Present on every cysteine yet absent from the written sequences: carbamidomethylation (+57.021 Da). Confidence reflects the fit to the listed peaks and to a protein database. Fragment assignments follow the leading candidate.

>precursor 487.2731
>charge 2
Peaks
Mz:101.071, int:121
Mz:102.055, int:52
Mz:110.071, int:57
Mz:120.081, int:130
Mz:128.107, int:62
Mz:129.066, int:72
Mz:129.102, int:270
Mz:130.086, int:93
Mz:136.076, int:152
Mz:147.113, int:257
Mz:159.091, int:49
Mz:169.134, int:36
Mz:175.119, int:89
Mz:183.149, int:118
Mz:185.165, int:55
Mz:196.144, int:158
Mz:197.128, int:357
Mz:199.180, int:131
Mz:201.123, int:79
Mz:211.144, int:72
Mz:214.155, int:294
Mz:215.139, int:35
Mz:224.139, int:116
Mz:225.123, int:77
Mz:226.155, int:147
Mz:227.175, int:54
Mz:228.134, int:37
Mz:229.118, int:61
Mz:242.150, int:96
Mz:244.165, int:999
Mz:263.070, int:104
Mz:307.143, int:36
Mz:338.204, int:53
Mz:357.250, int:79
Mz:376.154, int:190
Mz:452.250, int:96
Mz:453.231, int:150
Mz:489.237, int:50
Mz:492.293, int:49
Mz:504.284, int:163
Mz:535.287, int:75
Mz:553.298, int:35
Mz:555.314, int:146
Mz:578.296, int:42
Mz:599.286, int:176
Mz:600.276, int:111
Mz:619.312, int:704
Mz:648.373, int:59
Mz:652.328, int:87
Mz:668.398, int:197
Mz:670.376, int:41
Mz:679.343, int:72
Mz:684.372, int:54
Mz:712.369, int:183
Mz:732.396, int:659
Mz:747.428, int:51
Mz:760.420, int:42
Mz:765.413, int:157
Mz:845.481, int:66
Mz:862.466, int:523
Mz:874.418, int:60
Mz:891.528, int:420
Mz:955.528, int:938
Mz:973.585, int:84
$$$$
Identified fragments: 147.11 (y1 +K); 244.17 (y2 +P); 357.25 (y3 +I); 504.28 (y4 +M[Oxidation]); 619.31 (y5 +D); 732.40 (y6 +I); 845.48 (y7 +L); 242.15 (b2 +QL); 129.10 (y1-H2O); 130.09 (y1-NH3); 226.16 (y2-H2O); 555.31 (y5-CH4SO); 668.40 (y6-CH4SO); 224.14 (b2-H2O); 225.12 (b2-NH3); 338.20 (b3-NH3); 452.25 (b4-H2O); 453.23 (b4-NH3); 553.30 (b5-CH4SO); 599.29 (b5-H2O); 712.37 (b6-H2O); 101.07 (a1); 214.16 (a2); 183.15 (int IP-CO); 199.18 (int LI-CO); 201.12 (int ID-CO); 211.14 (int IP); 227.18 (int LI); 229.12 (int ID); 263.07 (int DM[Oxidation]); 376.15 (int IDM[Oxidation]); 489.24 (int LIDM[Oxidation])
Best candidate: QLIDM[Oxidation]IPK (0.99)
Modified residues: oxidation on M5
Calculated monoisotopic mass: 972.5314 Da
Error: +0.2 ppm
Order not fixed by the main ion series: none

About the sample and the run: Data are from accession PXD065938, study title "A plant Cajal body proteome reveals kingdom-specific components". Sampled organism(s): Nicotiana benthamiana. Sample conditions: material: leaf nuclear fractions and isolated Cajal bodies; extract: fluorescence-activated sorted nuclei and particles, crosslink reversed; method: label-free, Orbitrap Exploris 480, top20 HCD; pooled peak list. Digested with trypsin. Note that fragments of known charge are reported as if singly charged.